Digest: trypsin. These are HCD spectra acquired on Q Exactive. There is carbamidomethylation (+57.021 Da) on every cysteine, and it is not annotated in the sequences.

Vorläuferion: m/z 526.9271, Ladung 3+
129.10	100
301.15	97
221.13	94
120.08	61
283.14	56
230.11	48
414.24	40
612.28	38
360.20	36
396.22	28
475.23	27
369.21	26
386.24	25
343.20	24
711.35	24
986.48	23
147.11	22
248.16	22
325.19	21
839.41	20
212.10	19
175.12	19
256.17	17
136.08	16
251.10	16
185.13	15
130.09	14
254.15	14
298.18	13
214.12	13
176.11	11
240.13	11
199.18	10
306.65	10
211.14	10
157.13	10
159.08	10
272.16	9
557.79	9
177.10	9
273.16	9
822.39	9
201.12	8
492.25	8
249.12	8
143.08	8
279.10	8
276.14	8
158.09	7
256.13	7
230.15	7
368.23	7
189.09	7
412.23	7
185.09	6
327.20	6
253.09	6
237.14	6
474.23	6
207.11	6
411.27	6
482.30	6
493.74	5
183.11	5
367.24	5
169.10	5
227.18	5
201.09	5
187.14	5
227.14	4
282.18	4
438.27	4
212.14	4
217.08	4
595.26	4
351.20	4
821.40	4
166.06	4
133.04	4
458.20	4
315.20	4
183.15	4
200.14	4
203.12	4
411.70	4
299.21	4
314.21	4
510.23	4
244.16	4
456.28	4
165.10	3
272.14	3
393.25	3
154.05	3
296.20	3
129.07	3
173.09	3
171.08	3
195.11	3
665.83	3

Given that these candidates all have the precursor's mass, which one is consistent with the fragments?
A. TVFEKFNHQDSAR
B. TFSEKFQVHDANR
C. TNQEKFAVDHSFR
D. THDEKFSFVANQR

B: TFSEKFQVHDANR. b and y ions that find a matching peak: 2 for A, 12 for B, 2 for C and 1 for D.

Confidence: confident
Fragment annotation: 120.08 is immonium F, 158.09 is y1-NH3, 175.12 is y1, 221.13 is a2, 249.12 is b2, 272.14 is y2-NH3, 306.65 is y5^2, 360.20 is y3, 411.70 is y7-NH3^2, 458.20 is y4-NH3, 475.23 is y4, 492.25 is int. FSEK, 493.74 is y8^2, 557.79 is y9^2, 595.26 is y5-NH3, 612.28 is y5, 665.83 is y11^2, 711.35 is y6, 821.40 is y7-H2O, 822.39 is y7-NH3, 839.41 is y7, 986.48 is y8